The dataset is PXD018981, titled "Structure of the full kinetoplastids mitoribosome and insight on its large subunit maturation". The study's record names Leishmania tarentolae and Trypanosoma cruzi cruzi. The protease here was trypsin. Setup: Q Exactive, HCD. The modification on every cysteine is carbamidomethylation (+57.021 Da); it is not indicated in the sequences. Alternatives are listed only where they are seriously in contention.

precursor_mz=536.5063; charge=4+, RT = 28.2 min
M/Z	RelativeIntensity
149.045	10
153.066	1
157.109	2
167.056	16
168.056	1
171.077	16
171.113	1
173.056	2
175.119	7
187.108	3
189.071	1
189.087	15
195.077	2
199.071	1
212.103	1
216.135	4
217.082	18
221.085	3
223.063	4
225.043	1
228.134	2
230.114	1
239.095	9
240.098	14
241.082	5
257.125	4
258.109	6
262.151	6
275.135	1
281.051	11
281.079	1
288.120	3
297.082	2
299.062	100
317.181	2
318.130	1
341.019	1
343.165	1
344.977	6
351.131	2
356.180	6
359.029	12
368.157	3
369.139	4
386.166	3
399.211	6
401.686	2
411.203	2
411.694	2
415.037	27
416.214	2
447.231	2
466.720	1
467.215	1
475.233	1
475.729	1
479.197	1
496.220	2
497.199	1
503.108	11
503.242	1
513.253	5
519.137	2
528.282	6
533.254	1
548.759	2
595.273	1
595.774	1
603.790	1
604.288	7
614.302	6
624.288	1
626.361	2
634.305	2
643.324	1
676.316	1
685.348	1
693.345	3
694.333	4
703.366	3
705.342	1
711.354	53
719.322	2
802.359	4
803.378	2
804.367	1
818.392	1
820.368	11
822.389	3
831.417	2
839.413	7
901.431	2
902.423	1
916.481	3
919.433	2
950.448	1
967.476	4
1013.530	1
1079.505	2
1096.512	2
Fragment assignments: 175.12 is y1 | 262.15 is y2 | 399.21 is y3 | 513.25 is y4 | 614.30 is y5 | 711.35 is y6 | 356.18 is y6(2+) | 839.41 is y7 | 967.48 is y8 | 1096.51 is y9 | 548.76 is y9(2+) | 217.08 is b2 | 318.13 is b3 | 533.25 is b5 | 634.31 is b6 | 705.34 is b7 | 820.37 is b8 | 919.43 is b9 | 157.11 is y1-H2O | 693.35 is y6-H2O | 694.33 is y6-NH3 | 822.39 is y7-NH3 | 411.20 is y7-H2O(2+) | 411.69 is y7-NH3(2+) | 950.45 is y8-NH3 | 475.23 is y8-H2O(2+) | 475.73 is y8-NH3(2+) | 603.79 is y10-H2O(2+) | 199.07 is b2-H2O | 802.36 is b8-H2O | 401.69 is b8-H2O(2+) | 901.43 is b9-H2O | 189.09 is a2 | 288.12 is internal TAD | 317.18 is internal TSK | 368.16 is internal QEQ-H2O | 386.17 is internal QEQ | 416.21 is internal KTAD
Putative IDs:
1) TDTSKTADVQEQQPTNHSR: 0.99
Modified residues: none; Monoisotopic mass: 2141.9938 Da; Precursor mass error: +1.1 ppm; Bonds covered: 16 of 18; From protein: Uncharacterized protein (LtaPh_1503300, A0A640KHI2); Position in protein: 173-191; Protein's organism: Leishmania tarentolae